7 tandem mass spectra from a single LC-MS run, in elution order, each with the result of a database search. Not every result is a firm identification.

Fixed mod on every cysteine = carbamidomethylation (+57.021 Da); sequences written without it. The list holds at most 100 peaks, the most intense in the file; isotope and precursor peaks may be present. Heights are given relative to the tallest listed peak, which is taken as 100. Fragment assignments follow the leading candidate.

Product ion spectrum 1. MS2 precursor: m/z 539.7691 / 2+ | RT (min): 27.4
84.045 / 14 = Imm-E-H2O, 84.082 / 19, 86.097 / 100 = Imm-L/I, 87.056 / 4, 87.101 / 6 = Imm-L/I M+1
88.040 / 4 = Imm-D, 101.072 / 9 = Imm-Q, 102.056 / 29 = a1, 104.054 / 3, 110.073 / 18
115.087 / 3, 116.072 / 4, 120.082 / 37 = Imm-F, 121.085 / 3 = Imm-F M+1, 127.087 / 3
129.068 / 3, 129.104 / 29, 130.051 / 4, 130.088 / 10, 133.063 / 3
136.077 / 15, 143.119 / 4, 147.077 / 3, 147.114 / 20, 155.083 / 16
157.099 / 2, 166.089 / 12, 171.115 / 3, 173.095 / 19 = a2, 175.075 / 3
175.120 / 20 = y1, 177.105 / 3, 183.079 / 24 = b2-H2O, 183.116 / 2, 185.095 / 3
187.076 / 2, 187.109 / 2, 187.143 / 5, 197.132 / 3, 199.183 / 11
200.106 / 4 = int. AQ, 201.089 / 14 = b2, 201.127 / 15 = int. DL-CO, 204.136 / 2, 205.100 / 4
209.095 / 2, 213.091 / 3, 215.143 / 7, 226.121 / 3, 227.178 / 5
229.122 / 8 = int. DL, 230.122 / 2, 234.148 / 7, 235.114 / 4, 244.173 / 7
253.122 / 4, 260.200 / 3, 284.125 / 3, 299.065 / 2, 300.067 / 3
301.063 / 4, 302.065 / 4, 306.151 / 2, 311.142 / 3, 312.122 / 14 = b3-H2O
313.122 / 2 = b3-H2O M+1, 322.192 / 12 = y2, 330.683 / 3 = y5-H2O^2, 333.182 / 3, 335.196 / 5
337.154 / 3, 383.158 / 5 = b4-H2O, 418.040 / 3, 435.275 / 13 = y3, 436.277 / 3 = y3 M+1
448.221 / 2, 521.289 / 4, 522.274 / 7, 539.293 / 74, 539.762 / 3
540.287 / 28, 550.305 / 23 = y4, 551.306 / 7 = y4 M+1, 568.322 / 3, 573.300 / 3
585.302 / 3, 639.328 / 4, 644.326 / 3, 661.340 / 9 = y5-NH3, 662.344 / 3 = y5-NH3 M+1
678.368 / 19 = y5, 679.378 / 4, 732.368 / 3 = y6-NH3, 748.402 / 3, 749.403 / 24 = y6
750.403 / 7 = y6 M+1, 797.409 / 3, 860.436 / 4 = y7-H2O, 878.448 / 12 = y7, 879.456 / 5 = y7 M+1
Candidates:
1. EAEAQDLFR | 0.99
Share of listed intensity explained: 51%; Precursor neutral mass: 1077.524 Da

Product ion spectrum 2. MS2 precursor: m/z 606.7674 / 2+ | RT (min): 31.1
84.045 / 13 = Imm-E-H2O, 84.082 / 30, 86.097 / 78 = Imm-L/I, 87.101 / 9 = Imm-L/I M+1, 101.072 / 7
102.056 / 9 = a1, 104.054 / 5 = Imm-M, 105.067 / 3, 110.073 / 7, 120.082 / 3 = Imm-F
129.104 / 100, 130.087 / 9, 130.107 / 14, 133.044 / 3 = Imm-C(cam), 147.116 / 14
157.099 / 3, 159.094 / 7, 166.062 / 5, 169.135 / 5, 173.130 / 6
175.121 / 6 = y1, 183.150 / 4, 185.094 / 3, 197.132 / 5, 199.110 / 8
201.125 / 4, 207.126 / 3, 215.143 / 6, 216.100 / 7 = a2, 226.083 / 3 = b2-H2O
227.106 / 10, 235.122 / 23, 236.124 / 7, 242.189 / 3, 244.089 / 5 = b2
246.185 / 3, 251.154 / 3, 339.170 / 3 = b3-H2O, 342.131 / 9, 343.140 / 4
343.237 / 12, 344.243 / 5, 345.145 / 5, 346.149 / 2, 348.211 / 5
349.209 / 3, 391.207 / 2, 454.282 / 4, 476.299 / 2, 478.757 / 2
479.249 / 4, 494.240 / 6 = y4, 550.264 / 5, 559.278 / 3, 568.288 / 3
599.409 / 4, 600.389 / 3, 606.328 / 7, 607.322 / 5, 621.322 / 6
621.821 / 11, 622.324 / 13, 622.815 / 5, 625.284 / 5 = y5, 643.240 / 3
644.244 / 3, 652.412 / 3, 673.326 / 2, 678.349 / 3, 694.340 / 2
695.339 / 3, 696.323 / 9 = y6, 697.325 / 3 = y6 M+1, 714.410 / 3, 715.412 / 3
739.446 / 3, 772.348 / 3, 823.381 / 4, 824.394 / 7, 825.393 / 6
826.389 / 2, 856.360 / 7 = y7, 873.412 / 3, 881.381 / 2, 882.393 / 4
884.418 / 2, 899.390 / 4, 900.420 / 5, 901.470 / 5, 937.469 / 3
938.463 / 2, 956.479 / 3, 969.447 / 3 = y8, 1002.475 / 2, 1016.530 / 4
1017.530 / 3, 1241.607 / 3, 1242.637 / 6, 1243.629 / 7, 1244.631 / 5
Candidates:
1. ENLCAMGFDR | 0.70
Precursor neutral mass: 1211.520 Da

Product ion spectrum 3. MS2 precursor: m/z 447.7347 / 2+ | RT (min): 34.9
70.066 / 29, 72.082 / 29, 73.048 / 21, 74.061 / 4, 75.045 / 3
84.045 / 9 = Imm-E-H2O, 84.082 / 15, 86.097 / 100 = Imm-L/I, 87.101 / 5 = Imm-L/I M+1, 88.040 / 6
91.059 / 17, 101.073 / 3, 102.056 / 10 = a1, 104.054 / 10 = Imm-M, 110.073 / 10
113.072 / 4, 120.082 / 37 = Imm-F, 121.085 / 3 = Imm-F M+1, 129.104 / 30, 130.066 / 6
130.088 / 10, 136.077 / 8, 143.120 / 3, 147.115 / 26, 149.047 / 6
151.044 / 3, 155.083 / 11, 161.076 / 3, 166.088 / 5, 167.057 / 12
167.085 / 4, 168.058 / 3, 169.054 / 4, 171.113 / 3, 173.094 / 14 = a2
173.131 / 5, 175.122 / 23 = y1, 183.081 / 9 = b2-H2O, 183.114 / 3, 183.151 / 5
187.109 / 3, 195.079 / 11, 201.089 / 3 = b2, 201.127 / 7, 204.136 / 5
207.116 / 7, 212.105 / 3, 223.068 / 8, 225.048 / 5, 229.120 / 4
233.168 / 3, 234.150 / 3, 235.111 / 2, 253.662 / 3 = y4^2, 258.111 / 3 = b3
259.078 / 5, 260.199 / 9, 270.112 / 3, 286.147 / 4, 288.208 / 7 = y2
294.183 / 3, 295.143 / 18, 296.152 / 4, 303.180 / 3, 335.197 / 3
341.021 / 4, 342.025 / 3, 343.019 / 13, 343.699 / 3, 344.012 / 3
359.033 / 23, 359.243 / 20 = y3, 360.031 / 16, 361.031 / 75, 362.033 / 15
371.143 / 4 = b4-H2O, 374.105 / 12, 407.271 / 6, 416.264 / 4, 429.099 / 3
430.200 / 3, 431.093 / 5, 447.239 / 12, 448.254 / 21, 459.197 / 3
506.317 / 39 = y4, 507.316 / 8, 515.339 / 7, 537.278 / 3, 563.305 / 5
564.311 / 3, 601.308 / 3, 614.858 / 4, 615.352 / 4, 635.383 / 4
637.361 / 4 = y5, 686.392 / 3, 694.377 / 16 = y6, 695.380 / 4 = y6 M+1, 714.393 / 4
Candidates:
1. EAGMFAIR | 0.99
Share of listed intensity explained: 33%; Precursor neutral mass: 893.455 Da

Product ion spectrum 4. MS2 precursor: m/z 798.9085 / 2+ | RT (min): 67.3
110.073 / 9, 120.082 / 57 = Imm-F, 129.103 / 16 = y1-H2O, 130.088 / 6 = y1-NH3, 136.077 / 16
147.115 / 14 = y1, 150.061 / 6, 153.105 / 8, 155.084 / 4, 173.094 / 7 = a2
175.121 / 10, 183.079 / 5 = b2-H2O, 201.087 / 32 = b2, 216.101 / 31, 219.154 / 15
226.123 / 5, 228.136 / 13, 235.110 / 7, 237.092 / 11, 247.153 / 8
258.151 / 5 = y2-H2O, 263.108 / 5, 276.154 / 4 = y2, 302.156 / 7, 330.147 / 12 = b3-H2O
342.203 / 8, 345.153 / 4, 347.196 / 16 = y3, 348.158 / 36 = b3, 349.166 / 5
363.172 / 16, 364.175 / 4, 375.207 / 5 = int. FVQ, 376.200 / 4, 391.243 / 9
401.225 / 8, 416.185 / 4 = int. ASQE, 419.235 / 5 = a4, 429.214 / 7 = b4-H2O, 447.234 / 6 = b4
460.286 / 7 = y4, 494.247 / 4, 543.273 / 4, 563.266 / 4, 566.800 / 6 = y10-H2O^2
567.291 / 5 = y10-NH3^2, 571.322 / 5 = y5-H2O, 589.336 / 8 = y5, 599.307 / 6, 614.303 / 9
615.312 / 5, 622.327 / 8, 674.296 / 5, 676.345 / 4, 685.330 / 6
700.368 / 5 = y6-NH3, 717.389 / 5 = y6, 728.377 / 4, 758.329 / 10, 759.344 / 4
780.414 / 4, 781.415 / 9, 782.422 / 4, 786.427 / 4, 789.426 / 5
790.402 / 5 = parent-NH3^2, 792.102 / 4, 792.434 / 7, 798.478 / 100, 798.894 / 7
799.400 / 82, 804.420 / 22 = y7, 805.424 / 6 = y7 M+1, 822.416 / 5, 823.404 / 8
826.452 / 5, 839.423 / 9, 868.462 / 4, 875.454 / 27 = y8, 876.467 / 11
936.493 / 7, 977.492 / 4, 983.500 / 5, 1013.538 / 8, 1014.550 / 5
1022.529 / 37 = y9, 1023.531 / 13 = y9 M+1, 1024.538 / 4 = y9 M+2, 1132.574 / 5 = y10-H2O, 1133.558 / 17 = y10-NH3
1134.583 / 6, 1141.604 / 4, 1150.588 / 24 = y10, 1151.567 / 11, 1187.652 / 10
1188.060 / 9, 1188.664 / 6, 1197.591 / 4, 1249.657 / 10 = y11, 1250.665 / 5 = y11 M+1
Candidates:
1. EAFVQFASQEIAEK | 0.50
2. EAFVQFASQELAEK | 0.50
Precursor neutral mass: 1595.802 Da

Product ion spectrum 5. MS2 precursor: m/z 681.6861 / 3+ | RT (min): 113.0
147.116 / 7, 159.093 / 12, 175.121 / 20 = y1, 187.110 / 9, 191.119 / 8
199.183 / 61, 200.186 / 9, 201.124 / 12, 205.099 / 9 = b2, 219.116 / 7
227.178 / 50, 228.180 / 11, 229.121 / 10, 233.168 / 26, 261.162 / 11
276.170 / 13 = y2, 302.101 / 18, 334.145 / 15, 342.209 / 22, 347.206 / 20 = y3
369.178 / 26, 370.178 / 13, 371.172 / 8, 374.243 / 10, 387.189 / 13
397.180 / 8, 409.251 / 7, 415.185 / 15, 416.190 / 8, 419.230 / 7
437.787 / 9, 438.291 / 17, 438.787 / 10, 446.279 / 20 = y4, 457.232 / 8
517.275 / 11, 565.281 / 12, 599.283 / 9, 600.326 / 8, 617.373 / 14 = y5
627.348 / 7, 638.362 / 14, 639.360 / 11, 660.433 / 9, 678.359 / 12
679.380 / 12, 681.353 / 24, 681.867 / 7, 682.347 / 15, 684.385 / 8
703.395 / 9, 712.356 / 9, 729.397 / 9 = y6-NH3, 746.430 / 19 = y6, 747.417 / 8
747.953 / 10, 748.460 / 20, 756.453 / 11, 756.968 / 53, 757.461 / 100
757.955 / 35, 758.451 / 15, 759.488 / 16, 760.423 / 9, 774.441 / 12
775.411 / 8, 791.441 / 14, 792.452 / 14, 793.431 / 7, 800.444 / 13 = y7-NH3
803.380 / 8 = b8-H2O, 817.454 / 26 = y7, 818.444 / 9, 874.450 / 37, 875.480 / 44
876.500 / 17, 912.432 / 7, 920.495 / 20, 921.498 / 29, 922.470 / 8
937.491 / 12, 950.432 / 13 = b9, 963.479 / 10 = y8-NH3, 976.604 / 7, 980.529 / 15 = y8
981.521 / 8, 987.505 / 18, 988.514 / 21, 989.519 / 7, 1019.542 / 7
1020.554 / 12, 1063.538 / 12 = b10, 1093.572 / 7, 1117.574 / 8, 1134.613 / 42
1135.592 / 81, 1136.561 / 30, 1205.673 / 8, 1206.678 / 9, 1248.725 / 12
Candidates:
1. FGFPEGSVELYAEK(+43.01)VATR | 0.40
Precursor neutral mass: 2042.036 Da

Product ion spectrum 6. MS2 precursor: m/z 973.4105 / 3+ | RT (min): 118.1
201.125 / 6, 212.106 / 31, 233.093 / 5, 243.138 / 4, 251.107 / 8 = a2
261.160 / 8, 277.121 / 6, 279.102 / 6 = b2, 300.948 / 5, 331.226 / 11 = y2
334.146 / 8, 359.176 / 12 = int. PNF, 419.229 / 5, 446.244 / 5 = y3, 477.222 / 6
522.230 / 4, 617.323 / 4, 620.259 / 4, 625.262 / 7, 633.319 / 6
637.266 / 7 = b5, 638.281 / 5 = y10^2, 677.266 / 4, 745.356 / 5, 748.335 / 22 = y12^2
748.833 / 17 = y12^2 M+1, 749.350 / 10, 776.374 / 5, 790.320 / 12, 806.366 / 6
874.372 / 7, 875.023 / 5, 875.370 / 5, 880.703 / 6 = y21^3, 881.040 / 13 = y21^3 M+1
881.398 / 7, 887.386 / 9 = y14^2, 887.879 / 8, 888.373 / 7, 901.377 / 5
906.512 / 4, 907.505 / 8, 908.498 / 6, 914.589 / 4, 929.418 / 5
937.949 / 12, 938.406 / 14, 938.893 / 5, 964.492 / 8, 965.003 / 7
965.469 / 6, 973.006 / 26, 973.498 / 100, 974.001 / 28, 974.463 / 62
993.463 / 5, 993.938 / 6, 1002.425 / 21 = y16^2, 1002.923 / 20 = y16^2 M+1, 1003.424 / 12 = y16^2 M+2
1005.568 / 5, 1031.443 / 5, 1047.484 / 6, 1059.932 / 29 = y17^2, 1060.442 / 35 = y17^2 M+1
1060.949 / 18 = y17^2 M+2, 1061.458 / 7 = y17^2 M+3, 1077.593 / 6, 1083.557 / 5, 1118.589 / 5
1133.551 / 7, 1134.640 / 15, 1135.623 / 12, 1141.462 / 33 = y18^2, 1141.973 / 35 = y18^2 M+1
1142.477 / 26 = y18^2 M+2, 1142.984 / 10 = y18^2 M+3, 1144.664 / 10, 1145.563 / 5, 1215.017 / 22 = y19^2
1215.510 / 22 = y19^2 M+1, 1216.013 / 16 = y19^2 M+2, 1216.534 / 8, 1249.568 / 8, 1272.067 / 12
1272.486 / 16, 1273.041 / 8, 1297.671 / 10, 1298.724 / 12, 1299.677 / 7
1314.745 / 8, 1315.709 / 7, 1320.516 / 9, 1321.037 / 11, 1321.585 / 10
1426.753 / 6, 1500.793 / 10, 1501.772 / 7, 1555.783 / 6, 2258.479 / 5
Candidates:
1. YDPNFYDETYDYGGFTMMFDDRR | 0.90
Share of listed intensity explained: 36%; Precursor neutral mass: 2917.210 Da

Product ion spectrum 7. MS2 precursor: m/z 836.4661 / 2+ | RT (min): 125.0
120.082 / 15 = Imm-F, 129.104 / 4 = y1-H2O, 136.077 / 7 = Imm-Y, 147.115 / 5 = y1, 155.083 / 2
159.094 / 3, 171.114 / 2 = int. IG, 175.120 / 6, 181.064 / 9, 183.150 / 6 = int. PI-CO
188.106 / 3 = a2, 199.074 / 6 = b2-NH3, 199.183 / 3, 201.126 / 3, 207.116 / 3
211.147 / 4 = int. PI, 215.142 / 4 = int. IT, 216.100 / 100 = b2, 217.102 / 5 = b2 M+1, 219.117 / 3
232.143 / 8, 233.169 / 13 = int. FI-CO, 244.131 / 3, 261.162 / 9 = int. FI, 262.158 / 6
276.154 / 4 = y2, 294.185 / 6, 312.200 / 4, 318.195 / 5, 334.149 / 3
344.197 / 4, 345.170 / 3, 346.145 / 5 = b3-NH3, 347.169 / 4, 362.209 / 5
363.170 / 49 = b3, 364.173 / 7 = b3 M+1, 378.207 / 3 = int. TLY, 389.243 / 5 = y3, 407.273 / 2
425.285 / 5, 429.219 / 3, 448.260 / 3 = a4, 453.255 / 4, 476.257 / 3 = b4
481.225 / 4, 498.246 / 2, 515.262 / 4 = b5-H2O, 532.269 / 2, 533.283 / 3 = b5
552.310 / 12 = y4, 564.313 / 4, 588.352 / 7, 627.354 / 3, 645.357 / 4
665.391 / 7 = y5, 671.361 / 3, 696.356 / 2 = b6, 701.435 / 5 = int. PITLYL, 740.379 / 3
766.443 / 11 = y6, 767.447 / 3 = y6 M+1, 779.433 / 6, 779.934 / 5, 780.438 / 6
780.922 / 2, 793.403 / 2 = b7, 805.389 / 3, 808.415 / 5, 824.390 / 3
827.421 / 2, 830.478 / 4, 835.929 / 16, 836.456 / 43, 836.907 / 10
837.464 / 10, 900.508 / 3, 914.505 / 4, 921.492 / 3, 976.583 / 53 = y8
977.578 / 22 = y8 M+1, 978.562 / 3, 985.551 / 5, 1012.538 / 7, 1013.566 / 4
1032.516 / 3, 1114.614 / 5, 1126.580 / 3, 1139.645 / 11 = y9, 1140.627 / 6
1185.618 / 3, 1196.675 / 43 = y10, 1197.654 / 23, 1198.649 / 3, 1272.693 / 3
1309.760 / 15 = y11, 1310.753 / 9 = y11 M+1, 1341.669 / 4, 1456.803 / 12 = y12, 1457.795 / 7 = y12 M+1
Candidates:
1. SQFIGYPITLYLEK | 0.50
2. SQFLGYPITLYLEK | 0.50
Precursor neutral mass: 1670.918 Da

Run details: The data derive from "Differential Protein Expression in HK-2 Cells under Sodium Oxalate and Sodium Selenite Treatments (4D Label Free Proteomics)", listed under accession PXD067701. Organism: Homo sapiens. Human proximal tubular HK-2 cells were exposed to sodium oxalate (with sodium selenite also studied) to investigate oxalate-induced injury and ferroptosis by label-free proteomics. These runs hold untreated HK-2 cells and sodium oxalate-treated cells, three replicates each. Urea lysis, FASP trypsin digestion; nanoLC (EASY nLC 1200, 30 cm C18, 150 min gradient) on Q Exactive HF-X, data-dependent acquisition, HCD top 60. Sample details: strain: HK-2; material: cells. The proteins underwent trypsin digestion. Frag. method: HCD.